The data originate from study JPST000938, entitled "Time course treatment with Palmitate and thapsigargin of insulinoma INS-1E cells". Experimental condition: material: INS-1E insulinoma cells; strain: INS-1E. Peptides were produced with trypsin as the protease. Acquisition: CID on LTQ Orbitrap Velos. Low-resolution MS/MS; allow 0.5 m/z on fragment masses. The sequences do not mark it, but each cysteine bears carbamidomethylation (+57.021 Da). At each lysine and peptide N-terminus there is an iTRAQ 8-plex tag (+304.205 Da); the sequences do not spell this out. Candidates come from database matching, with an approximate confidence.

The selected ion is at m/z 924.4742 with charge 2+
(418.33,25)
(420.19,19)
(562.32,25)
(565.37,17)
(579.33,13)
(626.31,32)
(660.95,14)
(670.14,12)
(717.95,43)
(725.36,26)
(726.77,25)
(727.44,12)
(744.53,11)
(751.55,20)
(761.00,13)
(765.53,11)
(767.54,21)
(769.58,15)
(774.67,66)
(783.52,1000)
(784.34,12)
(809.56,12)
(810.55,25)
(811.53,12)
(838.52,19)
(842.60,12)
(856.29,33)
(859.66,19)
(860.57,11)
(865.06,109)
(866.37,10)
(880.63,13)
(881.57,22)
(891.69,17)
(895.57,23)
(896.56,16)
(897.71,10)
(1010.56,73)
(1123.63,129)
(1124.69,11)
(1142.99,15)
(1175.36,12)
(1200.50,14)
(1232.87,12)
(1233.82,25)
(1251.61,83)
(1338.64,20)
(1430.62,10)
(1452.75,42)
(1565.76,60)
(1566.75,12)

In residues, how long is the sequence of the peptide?
Residues: 13.

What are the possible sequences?
  LM[Oxidation]TTNEIQSNIYT 99%

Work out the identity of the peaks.
418.33: b1
725.36: y6
767.54: b4
881.57: b5
1010.56: b6
1123.63: b7
1124.69: b7 13C
1233.82: b8-H2O
1251.61: b8
1452.75: b10
1565.76: b11
1566.75: b11 13C

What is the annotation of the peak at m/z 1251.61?
The identity of the m/z 1251.61 peak is b8: the first 8 residues (LMTTNEIQ), charge 1+.